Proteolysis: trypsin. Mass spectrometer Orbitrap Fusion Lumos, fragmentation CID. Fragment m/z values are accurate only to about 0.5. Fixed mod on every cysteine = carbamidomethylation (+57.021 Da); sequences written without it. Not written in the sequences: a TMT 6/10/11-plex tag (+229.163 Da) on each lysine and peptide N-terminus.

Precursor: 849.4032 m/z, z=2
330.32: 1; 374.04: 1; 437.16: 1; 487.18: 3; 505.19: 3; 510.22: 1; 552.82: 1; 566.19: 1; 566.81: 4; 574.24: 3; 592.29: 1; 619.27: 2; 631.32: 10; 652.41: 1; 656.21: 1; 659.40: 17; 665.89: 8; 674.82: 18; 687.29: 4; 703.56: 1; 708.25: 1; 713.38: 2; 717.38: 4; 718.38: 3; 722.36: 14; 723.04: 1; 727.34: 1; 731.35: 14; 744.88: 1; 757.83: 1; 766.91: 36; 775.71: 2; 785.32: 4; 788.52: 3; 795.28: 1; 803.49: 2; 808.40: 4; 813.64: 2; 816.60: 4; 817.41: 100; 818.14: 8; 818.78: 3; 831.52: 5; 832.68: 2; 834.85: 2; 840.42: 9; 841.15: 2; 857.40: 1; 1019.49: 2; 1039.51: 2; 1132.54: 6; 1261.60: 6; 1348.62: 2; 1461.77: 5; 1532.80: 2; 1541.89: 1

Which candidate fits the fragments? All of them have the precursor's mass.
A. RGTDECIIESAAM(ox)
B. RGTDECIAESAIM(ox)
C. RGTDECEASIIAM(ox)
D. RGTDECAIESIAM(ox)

The answer is D.

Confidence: 99%
Annotated peaks: 766.91 is b12(2+) | 674.82 is b10(2+) | 659.40 is b4 | 722.36 is b11-H2O(2+) | 731.35 is b11(2+) | 631.32 is a4 or b9(2+) | 840.42 is prec-H2O(2+) | 665.89 is b10-H2O(2+) | 1132.54 is b8 | 1261.60 is b9 | 1461.77 is b11 | 566.81 is b8(2+) | 788.52 is b5 | 1039.51 is y9 | 1532.80 is b12 | 1348.62 is b10 | 1019.49 is b7